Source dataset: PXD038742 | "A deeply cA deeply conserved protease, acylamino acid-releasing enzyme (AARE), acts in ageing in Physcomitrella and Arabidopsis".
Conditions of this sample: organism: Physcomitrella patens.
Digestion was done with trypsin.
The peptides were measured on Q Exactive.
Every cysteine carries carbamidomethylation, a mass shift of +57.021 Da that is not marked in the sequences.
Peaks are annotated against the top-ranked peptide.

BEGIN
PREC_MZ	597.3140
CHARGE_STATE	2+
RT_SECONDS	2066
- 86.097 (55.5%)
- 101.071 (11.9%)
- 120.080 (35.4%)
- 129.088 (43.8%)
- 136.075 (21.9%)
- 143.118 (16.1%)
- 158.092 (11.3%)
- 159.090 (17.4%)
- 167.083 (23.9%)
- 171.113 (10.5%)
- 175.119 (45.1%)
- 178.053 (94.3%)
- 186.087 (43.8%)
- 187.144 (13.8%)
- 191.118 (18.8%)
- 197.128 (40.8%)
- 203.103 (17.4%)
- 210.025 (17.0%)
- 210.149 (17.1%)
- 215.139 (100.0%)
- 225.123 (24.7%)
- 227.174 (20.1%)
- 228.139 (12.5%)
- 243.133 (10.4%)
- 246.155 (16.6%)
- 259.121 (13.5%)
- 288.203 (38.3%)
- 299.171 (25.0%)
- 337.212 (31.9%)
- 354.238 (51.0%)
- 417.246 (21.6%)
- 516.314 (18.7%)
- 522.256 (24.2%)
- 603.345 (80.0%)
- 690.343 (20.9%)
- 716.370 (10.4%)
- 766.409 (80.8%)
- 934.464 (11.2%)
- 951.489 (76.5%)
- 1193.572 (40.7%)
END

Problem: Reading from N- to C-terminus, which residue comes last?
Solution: The residue is arginine (R).

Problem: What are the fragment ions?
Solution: 175.119 y1 +R; 288.203 y2 +I; 417.246 y3 +E; 516.314 y4 +V; 603.345 y5 +S; 766.409 y6 +Y; 951.489 y8 +GQ; 243.133 b2 +EI; 158.092 y1-NH3; 934.464 y8-NH3; 225.123 b2-H2O; 215.139 a2; 143.118 int(IG-CO); 171.113 int(IG); 186.087 int(GQ); 299.171 int(IGQ); 86.097 immonium L/I; 101.071 immonium Q; 136.075 immonium Y

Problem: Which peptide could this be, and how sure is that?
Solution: EIGQYSVEIR
Chance of being right: 0.99
Could also be: none close